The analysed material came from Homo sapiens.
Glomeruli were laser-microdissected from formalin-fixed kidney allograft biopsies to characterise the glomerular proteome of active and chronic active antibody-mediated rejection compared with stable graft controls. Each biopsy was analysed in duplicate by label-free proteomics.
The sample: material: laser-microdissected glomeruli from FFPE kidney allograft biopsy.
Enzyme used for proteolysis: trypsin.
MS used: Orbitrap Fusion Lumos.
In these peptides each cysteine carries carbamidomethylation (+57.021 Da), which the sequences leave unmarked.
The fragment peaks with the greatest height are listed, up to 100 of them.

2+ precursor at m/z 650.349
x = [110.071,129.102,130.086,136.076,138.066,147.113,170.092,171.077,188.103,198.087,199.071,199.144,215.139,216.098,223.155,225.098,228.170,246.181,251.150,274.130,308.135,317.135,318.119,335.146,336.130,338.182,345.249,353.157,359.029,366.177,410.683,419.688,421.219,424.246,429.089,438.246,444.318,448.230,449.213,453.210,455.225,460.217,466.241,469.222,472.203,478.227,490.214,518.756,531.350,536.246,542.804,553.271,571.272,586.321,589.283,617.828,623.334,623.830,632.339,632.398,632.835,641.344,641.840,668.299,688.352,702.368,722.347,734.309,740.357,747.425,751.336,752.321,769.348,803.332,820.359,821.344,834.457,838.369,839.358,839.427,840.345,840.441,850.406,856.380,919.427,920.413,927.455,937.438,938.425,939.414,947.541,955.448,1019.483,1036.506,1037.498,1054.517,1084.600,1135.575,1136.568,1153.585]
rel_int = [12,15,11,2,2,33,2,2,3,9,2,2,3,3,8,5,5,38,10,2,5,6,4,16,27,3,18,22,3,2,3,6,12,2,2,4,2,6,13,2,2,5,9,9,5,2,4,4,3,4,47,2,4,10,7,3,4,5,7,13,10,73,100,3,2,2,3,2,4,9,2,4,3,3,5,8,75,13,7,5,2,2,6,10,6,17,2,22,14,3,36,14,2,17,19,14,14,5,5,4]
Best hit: QSHISDTSVVVK
Match probability: 99%
Other possibilities: none in contention
Elemental formula: C55H94N16O20
Monoisotopic mass: 1298.6830 Da
Explained intensity: 82%
Bonds covered: 11 of 11
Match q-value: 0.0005
Measured neutral mass: 1298.683 Da
Peptide ends: one end was not made by the enzyme
Assigned peaks:
- 110.07: imm. H
- 129.10: y1-18
- 130.09: y1-17
- 147.11: y1
- 188.10: a2
- 198.09: b2-18
- 199.07: b2-17
- 199.14: internal-VV
- 216.10: b2
- 223.16: internal-HI-28
- 225.10: internal-SH
- 228.17: y2-18
- 246.18: y2
- 251.15: internal-HI
- 335.15: b3-18
- 336.13: b3-17
- 338.18: internal-SHI
- 345.25: y3
- 353.16: b3
- 419.69: b8-18(2+)
- 438.25: a4
- 444.32: y4
- 448.23: b4-18
- 449.21: b4-17
- 453.21: internal-HISD
- 466.24: b4
- 469.22: b9-18(2+)
- 478.23: b9(2+)
- 518.76: b10-18(2+)
- 531.35: y5
- 536.25: b5-17
- 542.80: y10(2+)
- 553.27: b5
- 586.32: y11(2+)
- 632.40: y6
- 641.34: parent-18(2+)
- 641.84: parent-17(2+)
- 668.30: b6
- 747.43: y7
- 751.34: b7-18
- 752.32: b7-17
- 769.35: b7
- 834.46: y8
- 838.37: b8-18
- 839.36: b8-17
- 856.38: b8
- 927.46: a9
- 937.44: b9-18
- 938.43: b9-17
- 947.54: y9
- 955.45: b9
- 1036.51: b10-18
- 1037.50: b10-17
- 1054.52: b10
- 1084.60: y10
- 1135.58: b11-18
- 1136.57: b11-17
- 1153.59: b11